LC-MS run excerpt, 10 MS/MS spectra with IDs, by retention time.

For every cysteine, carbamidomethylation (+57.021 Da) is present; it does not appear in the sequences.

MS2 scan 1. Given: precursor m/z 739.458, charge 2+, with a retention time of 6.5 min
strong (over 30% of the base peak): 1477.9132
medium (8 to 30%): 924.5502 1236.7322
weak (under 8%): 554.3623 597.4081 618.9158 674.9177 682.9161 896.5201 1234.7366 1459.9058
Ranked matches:
1) IKPSKPTEKPKPK	90%
Labelled peaks:
554.3623 → b_5
597.4081 → y_5
682.9161 → y_12^2+
924.5502 → y_8
1236.7322 → y_11
1477.9132 → parent

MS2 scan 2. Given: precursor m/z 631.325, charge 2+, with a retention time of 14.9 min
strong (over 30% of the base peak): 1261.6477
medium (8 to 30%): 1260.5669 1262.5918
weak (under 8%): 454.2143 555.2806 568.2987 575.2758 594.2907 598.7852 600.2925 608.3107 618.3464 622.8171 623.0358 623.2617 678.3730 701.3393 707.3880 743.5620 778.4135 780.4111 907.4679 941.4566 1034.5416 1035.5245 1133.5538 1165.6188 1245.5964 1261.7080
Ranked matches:
1) KPEEALSLSCK	90%
Labelled peaks:
555.2806 → b_5
594.2907 → y_5
622.8171 → parent-NH3^2+
707.3880 → y_6
778.4135 → y_7
907.4679 → y_8
1133.5538 → y_10
1261.6477 → parent

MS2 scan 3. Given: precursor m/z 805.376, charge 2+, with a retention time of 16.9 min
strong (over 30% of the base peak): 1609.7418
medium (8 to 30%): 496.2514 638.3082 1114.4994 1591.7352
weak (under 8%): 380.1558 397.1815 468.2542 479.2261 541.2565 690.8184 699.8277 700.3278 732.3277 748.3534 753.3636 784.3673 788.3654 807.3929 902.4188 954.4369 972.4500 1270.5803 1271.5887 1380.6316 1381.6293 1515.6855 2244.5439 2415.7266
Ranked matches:
1) NPQGVPDYTPPCHK	99%
Labelled peaks:
380.1558 → b_4-NH3
397.1815 → b_4
468.2542 → a_5
479.2261 → b_5-NH3
496.2514 → b_5
541.2565 → y_4
638.3082 → y_5
690.8184 → y_12-H2O^2+
699.8277 → y_12^2+
732.3277 → b_13^2+
748.3534 → y_13^2+
902.4188 → y_7
954.4369 → b_9-H2O
972.4500 → b_9
1114.4994 → y_9
1270.5803 → y_11
1271.5887 → y_11 isotope
1380.6316 → y_12-H2O
1381.6293 → y_12-NH3
1609.7418 → parent

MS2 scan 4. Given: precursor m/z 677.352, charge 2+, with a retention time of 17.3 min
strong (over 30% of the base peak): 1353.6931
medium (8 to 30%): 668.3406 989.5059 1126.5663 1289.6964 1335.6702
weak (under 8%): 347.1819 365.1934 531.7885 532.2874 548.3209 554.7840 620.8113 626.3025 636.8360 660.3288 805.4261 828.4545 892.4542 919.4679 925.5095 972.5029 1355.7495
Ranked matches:
1) LNHPSQELM(+15.99)LR	99%
Labelled peaks:
347.1819 → b_3-H2O
365.1934 → b_3
548.3209 → y_4
554.7840 → y_9-H2O^2+
620.8113 → y_10^2+
660.3288 → y_5-NH3
668.3406 → parent-H2O^2+
805.4261 → y_6
828.4545 → y_7-CH4SO
892.4542 → y_7
919.4679 → b_8
925.5095 → y_8-CH4SO
989.5059 → y_8
1126.5663 → y_9
1353.6931 → parent

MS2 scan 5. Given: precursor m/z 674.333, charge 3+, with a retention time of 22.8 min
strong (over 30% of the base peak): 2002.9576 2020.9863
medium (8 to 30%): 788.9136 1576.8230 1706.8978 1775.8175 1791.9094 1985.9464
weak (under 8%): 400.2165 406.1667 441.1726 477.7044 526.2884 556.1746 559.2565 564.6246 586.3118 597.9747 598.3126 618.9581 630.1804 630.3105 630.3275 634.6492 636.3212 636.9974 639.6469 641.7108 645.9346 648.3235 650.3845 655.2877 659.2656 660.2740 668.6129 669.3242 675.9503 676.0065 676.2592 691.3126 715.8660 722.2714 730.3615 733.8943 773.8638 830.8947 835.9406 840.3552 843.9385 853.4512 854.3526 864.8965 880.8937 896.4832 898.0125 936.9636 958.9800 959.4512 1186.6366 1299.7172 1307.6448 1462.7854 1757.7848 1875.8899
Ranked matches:
1) DNSQNYIHIHIHSTDVK	99%
Labelled peaks:
400.2165 → y_7^2+
441.1726 → int(HSTD)
477.7044 → b_8-H2O^2+
597.9747 → y_15^3+
669.3242 → y_6-NH3
722.2714 → b_6
788.9136 → y_13^2+
830.8947 → b_14^2+
843.9385 → y_14-H2O^2+
1186.6366 → y_10
1299.7172 → y_11
1462.7854 → y_12
1576.8230 → y_13
1757.7848 → b_15-H2O
1775.8175 → b_15
1791.9094 → y_15
2020.9863 → parent

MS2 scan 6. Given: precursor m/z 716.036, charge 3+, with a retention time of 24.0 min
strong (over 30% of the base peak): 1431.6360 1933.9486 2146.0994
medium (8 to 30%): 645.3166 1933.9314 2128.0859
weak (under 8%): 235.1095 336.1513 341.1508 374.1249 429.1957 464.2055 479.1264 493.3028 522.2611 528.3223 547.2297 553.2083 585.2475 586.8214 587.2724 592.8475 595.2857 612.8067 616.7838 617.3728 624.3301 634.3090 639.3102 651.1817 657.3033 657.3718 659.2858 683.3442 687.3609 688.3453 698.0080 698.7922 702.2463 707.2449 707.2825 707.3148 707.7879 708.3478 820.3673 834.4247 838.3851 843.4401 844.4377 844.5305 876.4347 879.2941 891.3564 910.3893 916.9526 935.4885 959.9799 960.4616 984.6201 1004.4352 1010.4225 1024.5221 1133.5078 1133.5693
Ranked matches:
1) VITM(+15.99)NEEEEAPEGKTVLLK	90%
Labelled peaks:
528.3223 → y_10^2+
592.8475 → y_11^2+
645.3166 → y_17^3+
657.3718 → y_12^2+
834.4247 → y_15-H2O^2+
843.4401 → y_15^2+
916.9526 → y_16^2+
984.6201 → y_9
1933.9486 → y_17
2146.0994 → parent

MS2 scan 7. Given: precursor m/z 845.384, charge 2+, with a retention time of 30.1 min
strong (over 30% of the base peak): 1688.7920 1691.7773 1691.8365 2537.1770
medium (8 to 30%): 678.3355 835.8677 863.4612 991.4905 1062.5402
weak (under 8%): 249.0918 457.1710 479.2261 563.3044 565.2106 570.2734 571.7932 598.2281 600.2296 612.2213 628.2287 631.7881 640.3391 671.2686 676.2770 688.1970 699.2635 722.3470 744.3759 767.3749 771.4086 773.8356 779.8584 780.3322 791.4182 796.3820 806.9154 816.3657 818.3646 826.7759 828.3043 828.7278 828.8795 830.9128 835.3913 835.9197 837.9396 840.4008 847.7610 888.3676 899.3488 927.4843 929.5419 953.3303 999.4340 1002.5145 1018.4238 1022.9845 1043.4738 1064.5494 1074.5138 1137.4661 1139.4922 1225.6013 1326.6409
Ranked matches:
1) DM(+15.99)TTYAEALDSDTLK	90%
Labelled peaks:
563.3044 → y_5
628.2287 → b_5
671.2686 → a_6
678.3355 → y_6
699.2635 → b_6
791.4182 → y_7
828.3043 → b_7
899.3488 → b_8
991.4905 → y_9
1062.5402 → y_10
1225.6013 → y_11
1326.6409 → y_12

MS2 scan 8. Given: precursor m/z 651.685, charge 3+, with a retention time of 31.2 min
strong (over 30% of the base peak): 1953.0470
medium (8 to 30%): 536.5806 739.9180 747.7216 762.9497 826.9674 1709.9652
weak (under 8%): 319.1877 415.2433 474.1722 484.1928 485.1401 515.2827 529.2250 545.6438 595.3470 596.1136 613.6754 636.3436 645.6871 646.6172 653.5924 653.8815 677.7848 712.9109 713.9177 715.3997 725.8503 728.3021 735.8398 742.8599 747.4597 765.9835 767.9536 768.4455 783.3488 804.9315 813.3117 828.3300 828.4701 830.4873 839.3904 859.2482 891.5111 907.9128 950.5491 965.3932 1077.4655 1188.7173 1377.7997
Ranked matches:
1) DGAGEVAFIKHLTVPAAEK	90%
Labelled peaks:
515.2827 → y_5
529.2250 → b_6
595.3470 → y_11-NH3^2+
645.6871 → parent-H2O^3+
712.9109 → y_13^2+
715.3997 → y_7
826.9674 → y_15^2+
828.4701 → y_8
1188.7173 → y_11-H2O
1709.9652 → y_16
1953.0470 → parent

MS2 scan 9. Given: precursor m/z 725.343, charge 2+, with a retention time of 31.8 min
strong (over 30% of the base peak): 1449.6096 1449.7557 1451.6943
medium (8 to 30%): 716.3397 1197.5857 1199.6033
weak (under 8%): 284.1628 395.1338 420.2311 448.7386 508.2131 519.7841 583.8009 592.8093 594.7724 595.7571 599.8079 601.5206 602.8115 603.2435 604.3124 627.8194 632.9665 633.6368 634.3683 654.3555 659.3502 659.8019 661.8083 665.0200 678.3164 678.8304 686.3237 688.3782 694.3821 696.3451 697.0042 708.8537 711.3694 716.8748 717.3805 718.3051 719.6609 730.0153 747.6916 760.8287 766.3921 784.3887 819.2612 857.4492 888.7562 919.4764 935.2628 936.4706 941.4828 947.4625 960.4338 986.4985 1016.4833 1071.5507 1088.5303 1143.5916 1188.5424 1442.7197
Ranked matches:
1) HDHIYFFLDDK	90%
Labelled peaks:
594.7724 → b_9^2+
716.3397 → parent-H2O^2+
766.3921 → y_6-H2O
784.3887 → y_6
947.4625 → y_7
960.4338 → b_7
1188.5424 → b_9
1197.5857 → y_9

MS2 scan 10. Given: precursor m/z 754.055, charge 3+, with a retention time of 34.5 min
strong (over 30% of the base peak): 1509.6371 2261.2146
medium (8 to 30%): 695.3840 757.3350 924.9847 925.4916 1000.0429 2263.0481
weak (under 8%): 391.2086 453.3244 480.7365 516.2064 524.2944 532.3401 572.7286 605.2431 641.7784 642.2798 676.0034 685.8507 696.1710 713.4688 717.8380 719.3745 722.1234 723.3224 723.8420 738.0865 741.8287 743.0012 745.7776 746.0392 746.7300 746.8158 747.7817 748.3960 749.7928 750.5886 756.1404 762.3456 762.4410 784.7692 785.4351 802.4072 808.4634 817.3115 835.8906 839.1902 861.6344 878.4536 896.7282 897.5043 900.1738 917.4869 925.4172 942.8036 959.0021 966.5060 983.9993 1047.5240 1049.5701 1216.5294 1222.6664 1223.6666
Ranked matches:
1) TYFPETWIWDLIPVGHTGK	90%
Labelled peaks:
695.3840 → y_7
808.4634 → y_8
924.9847 → y_16^2+
925.4172 → b_7
925.4916 → y_16^2+ isotope
1222.6664 → y_11
1223.6666 → y_11 isotope

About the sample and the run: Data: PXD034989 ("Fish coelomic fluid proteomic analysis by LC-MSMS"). The study characterises the proteome of rainbow trout coelomic fluid and looks for proteins that explain why salmonid eggs stay viable after ovulation. Coelomic fluid from three salmonid species was compared with ovarian fluid from non-salmonid fishes. Rainbow trout coelomic fluid was also fractionated by gel filtration and anion exchange, and the fractions that preserved egg viability were analysed. Recorded for this sample: organism: Oncorhynchus mykiss. Protein cleavage by trypsin. Which instrument? timsTOF Pro.